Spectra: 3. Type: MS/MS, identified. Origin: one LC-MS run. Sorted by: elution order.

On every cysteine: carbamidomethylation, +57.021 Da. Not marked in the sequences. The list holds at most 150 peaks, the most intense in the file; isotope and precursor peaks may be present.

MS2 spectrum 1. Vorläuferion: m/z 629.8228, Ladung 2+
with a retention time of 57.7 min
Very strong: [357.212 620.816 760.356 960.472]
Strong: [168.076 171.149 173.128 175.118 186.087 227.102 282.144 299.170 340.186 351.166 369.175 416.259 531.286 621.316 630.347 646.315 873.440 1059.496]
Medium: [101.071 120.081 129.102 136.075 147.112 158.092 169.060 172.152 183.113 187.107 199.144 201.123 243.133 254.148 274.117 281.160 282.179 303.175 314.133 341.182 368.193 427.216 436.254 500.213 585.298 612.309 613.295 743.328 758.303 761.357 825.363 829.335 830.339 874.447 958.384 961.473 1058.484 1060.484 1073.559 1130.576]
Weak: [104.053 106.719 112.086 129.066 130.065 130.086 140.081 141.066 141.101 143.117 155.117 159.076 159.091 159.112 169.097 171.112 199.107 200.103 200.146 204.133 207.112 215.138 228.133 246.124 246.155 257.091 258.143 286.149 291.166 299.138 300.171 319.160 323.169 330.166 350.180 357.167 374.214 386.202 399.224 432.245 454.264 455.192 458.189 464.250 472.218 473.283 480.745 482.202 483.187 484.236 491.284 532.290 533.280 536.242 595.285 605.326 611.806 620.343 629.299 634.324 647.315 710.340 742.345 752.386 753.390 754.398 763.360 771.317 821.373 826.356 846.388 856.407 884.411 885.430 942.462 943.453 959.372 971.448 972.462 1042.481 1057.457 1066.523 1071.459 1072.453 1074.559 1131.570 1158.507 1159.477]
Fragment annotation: y1 (175.118), y2 (303.175), y3 (416.259), y4 (531.286), y5 (646.315), y6 (760.356), y7 (873.440), y8 (960.472), y9 (1073.559), y10 (1130.576), b2 (186.087), b3 (299.170), b4 (386.202), y2-NH3 (286.149), y6-H2O (742.345), y6-NH3 (743.328), y7-NH3 (856.407), y8-H2O (942.462), y8-NH3 (943.453), b2-H2O (168.076), b2-NH3 (169.060), b3-H2O (281.160), b3-NH3 (282.144), b4-H2O (368.193), b4-NH3 (369.175), b7-H2O (710.340), b8-H2O (825.363), b8-NH3 (826.356), a1 (101.071), a2 (158.092), p-H2O(2+) (620.816), internal-GL-CO (143.117), internal-GL (171.112), internal-LS-CO (173.128), internal-LS-H2O (183.113), internal-LS (201.123), internal-LN (228.133), internal-GLS (258.143), internal-LNDD (458.189), imm. R-NH3 (112.086), b3+i (300.171), y4+i (532.290), p-H2O(2+)+i (621.316), y5+i (647.315), y6+i (761.357), y7+i (874.447), y8+i (961.473), y9+i (1074.559), y10+i (1131.570)
What it could be: {"QGLSLNDDLQR": "99%"}
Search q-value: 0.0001
Observed mass: 1257.631 Da
Probably co-isolated: VVSSMFNTVSGK, charge 2, m/z 628.32; its peaks: y1 (147.112), b2 (199.144), y2 (204.133), y3 (291.166), y5 (491.284), y6 (605.326), y7 (752.386)

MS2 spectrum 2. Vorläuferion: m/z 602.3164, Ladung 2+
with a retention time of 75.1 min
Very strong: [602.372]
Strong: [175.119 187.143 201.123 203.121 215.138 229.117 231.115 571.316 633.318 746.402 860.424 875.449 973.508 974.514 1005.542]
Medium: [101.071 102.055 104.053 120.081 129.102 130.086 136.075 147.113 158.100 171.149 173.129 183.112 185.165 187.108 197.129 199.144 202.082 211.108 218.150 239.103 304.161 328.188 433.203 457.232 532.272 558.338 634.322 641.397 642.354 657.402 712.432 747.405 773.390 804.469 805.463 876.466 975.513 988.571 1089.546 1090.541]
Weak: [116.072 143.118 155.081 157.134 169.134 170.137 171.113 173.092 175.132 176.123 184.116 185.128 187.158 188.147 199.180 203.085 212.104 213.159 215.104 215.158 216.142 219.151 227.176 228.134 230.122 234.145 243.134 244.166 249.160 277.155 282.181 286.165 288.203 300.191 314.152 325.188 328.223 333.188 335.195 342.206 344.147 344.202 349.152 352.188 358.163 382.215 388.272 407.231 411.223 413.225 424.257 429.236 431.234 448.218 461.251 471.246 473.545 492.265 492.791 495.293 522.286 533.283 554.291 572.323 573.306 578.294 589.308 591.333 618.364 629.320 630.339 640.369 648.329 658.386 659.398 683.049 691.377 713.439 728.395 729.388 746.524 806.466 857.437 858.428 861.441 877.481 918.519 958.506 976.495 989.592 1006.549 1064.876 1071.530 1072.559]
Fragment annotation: y1 (175.119), y2 (304.161), y5 (571.316), y5(2+) (286.165), y6 (642.354), y7 (773.390), y8 (860.424), y9 (973.508), b2 (231.115), b3 (344.202), b4 (431.234), b6 (633.318), y4-NH3 (457.232), y5-NH3 (554.291), y5-H2O(2+) (277.155), b4-H2O (413.225), a2 (203.121), internal-VLS-H2O (282.181), internal-VLS (300.191), imm. E (102.055), imm. M (104.053), y1+i (176.123), y5+i (572.323), b6+i (634.322)
What it could be: {"MVLSMAPGLER": "99%"}
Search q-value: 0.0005
Observed mass: 1202.618 Da
Probably co-isolated: LDVELTVEER, charge 2, m/z 601.82; its peaks: b2 (229.117), b3 (328.188), y3 (433.203), y4 (532.272), y6 (746.402), y7 (875.449), y8 (974.514), y9 (1089.546)

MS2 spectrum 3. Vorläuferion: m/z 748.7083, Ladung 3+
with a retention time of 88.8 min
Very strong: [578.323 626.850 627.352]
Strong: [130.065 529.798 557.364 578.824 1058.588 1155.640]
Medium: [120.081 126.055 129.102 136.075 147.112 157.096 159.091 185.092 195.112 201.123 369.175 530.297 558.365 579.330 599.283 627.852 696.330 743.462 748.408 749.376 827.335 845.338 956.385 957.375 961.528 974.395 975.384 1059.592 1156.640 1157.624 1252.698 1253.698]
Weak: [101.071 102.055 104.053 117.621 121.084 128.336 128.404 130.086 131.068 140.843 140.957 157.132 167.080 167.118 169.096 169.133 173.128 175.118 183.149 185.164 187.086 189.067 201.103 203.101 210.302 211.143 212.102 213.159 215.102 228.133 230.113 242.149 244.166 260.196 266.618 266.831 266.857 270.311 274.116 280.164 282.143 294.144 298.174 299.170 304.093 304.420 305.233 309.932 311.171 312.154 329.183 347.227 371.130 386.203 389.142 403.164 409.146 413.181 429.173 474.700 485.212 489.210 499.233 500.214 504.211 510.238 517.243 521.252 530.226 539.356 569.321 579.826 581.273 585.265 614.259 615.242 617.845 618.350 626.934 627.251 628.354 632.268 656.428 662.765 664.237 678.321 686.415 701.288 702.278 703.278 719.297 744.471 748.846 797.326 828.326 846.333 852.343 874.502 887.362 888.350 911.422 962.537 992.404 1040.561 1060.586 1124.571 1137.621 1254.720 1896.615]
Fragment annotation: y1 (147.112), y2 (260.196), y3 (347.227), y5 (557.364), y6 (656.428), y7 (743.462), y8 (874.502), y9 (961.528), y10 (1058.588), y10(2+) (529.798), y11 (1155.640), y11(2+) (578.323), y12 (1252.698), y12(2+) (626.850), b2 (230.113), b3 (329.183), b4 (386.203), b5 (517.243), b6 (632.268), b7 (719.297), b9 (992.404), y1-H2O (129.102), y1-NH3 (130.086), y5-H2O (539.356), y11-H2O (1137.621), y11-H2O(2+) (569.321), y12-H2O(2+) (617.845), b2-H2O (212.102), b3-H2O (311.171), b3-NH3 (312.154), b4-NH3 (369.175), b5-H2O (499.233), b5-NH3 (500.214), b6-H2O (614.259), b6-NH3 (615.242), b7-H2O (701.288), b7-NH3 (702.278), b8-H2O (887.362), b8-NH3 (888.350), b9-H2O (974.395), b9-NH3 (975.384), a1 (101.071), internal-VG (157.096), internal-SP-H2O (167.080), internal-PP-CO (167.118), internal-TV-CO (173.128), internal-PL-CO (183.149), internal-SP (185.092), internal-GM (189.067), internal-PP (195.112), internal-TV (201.123), internal-PL (211.143), internal-SW (274.116), internal-PLS-H2O (280.164), internal-SPP (282.143), internal-PLS (298.174), internal-GMD (304.093), internal-DSW (389.142), internal-VGMD (403.164), internal-PPSM (413.181), internal-PPPSM (510.238), internal-PPSMSV (599.283), imm. M (104.053), imm. W (159.091), y10(2+)+i (530.297), y5+i (558.365), y11(2+)+i (578.824), y11(2+)+2i (579.330), y12-H2O(2+)+i (618.350), y12(2+)+i (627.352), y12(2+)+2i (627.852), y12(2+)+3i (628.354), b7-NH3+i (703.278), y7+i (744.471), y9+i (962.537), y10+i (1059.592), y10+2i (1060.586), y11+i (1156.640), y12+i (1253.698)
What it could be: {"QTVGMDSWSPPPSMSVPLSLK": "99%"}
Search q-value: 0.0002
Observed mass: 2243.103 Da

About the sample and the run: Species sampled: Marchantia polymorpha. Recorded for this sample: run type: fraction series; material: thallus with rhizoids; pooled conditions: Tak-1, Tak-2, Mpfer-1, Mpmri-1; extract: strong cation exchange fractionation; fraction: SCX fraction 5. Digestion: trypsin. Run on Q Exactive Plus, fragmented with HCD.